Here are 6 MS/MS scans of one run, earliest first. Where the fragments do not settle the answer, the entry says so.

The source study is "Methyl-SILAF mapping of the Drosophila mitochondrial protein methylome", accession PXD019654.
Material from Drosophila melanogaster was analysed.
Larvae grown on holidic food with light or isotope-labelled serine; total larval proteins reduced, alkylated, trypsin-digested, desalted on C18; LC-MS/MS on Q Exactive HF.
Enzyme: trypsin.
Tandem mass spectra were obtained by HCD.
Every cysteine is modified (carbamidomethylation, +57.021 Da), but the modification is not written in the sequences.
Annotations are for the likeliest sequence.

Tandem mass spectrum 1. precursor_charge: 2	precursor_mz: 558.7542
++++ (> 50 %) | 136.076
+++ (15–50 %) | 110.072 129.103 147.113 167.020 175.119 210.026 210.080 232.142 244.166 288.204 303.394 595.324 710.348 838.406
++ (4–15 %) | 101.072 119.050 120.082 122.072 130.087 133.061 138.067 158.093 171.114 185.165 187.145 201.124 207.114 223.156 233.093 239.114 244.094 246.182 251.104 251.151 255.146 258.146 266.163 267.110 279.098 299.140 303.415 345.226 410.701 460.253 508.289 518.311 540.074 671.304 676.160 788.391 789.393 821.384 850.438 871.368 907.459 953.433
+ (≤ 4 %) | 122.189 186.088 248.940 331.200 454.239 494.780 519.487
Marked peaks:
y1 +R	175.119
y2 +G	232.142
y3 +L	345.226
y4 +Y	508.289
y5 +S	595.324
y6 +N(+0.98)	710.348
y7 +Q	838.406
y8 +D	953.433
b2 +YD	279.098
y1-NH3	158.093
y7-NH3	821.384
y7-H2O²⁺	410.701
a2	251.104
immonium Q	101.072
immonium Y	136.076
Proposed peptide: YDQN(+0.98)SYLGR, 0.99
Formula: C48H69N13O18 | Protein's organism: Drosophila melanogaster

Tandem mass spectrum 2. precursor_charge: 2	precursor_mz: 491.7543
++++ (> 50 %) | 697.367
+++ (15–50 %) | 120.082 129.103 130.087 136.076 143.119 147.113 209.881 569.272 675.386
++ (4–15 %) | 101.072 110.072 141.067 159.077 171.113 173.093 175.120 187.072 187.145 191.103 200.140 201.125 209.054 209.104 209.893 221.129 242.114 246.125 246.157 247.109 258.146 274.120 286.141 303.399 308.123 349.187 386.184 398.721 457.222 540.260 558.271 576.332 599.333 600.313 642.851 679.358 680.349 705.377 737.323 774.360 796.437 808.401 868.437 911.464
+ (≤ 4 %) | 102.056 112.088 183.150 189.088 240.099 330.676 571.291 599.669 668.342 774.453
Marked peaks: no ion series assigned
Proposed peptide: unassigned

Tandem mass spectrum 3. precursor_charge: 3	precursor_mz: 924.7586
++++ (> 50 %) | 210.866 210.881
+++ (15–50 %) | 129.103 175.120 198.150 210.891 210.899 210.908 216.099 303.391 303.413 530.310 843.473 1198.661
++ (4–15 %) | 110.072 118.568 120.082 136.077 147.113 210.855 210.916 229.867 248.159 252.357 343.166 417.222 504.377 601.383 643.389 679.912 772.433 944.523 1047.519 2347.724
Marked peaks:
y1 +R	175.120
y3 +NQ	417.222
y4 +L	530.310
y5 +L	643.389
y6 +E	772.433
y7 +A	843.473
y8 +T	944.523
immonium Y	136.077
Proposed peptide: YLDNDCYPVVCGGPSETAELLNQR at M+2, 0.85; alternatively another sequence or form, 0.15
Formula: C117H180N32O42S2

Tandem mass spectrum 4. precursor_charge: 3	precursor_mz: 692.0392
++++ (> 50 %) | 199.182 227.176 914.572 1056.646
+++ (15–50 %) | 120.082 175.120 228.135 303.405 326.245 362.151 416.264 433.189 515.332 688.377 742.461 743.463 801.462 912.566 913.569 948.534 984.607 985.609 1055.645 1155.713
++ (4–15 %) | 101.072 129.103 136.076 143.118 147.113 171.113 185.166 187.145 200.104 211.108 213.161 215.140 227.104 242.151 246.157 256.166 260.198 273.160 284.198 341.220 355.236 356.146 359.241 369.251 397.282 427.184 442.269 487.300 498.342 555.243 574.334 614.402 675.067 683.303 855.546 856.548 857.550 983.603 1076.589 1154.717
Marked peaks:
y1 +R	175.120
y3 +QL	416.264
y4 +A	487.300
y5 +S	574.334
y6 +N	688.377
y7 +L	801.462
y8 +F	948.534
y9 +Q	1076.589
b2 +IN	228.135
b3 +I	341.220
b4 +T	442.269
b2-NH3	211.108
immonium Q	101.072
immonium F	120.082
Proposed peptide: INITPEEAQQFLNSAQLR at M+2, 0.98
Formula: C90H146N26O30 | Protein's organism: Drosophila melanogaster

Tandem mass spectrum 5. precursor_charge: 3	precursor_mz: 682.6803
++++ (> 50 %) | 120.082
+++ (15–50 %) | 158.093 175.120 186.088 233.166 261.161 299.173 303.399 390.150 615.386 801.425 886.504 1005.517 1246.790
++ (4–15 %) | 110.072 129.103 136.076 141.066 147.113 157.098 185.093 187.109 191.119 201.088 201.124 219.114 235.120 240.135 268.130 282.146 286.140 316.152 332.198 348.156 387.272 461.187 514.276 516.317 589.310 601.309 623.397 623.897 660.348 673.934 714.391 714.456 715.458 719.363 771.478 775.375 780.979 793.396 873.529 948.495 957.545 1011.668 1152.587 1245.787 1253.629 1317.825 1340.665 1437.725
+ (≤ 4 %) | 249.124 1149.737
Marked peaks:
y1 +R	175.120
y4 +HTT	514.276
y5 +S	601.309
y6 +I	714.391
y7 +S	801.425
y8 +F	948.495
y9 +G	1005.517
y10 +F	1152.587
y11 +T	1253.629
y12 +S	1340.665
y13 +P	1437.725
y13²⁺	719.363
b2 +LF	261.161
b3 +A	332.198
y1-NH3	158.093
a2	233.166
internal-PS-CO	157.098
internal-PS	185.093
internal-FA-CO	191.119
internal-AE	201.088
internal-SI	201.124
internal-FA	219.114
internal-TF	249.124
internal-PST-H2O	268.130
internal-PST	286.140
internal-FAE	348.156
immonium H	110.072
immonium F	120.082
Proposed peptide: LFAEFPSTFGFSISHTTR at M+1, 0.99
Formula: C96H137N23O27 | Protein's organism: Drosophila melanogaster

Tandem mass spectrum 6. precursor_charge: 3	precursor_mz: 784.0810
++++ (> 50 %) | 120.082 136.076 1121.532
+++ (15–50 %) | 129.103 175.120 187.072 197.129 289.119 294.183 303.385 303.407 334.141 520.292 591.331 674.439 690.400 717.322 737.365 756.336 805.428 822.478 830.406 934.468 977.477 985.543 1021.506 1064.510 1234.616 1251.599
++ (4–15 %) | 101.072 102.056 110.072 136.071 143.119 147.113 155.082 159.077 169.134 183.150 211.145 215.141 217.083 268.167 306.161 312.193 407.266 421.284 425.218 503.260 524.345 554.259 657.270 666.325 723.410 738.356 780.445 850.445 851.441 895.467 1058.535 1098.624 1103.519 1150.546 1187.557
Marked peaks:
y1 +R	175.120
y2 +M	306.161
y4 +TL	520.292
y5 +A	591.331
y6 +V	690.400
y7 +D	805.428
y8 +E	934.468
y9 +S	1021.506
y10 +E	1150.546
y11 +T	1251.599
b2 +VP	197.129
b3 +P	294.183
b4 +I	407.266
b8	822.478
b9 +Y	985.543
b10 +L	1098.624
a2	169.134
internal-PPIL	421.284
immonium E	102.056
immonium Y	136.076
Proposed peptide: VPPILTSNYLTESEDVATLMR at M+1, 0.99
Formula: C103H169N25O35S